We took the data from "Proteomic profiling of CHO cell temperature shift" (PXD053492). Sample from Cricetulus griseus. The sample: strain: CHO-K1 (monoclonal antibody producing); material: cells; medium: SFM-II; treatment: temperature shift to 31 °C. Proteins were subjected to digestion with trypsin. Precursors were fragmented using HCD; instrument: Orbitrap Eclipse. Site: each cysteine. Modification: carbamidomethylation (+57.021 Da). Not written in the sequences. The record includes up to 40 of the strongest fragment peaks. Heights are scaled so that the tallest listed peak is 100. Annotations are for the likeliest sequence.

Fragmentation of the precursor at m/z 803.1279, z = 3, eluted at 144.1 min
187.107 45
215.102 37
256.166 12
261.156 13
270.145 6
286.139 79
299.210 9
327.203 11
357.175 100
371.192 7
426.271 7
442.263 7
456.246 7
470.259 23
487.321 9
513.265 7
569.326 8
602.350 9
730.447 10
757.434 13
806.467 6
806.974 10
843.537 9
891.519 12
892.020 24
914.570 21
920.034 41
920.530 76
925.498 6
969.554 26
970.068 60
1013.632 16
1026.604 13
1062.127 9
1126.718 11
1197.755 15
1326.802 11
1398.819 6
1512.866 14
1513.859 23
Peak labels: 187.107 = a2, 215.102 = b2, 256.166 = AAI internal, 261.156 = y2, 286.139 = b3, 327.203 = IVGG internal, 357.175 = b4, 442.263 = a5, 456.246 = DLLN internal, 470.259 = b5, 487.321 = y4, 569.326 = b6, 602.350 = y5, 730.447 = y6, 806.467 = y15++, 806.974 = y15++ iso1, 843.537 = y7, 891.519 = y17++, 892.020 = y17++ iso1, 914.570 = y8, 920.034 = y18++, 920.530 = y18++ iso1, 969.554 = y19++, 1013.632 = y9, 1126.718 = y10, 1197.755 = y11, 1326.802 = y12, 1512.866 = y14, 1513.859 = y14 iso1
Possible identities:
- DVAAIVGGLVDAEALVALKDLLNK | 99%
Monoisotopic mass: 2406.3734 Da
Taxon: Cricetulus griseus
Order taken from the database: D1-V2, G8-L9, D11-A12, N23-K24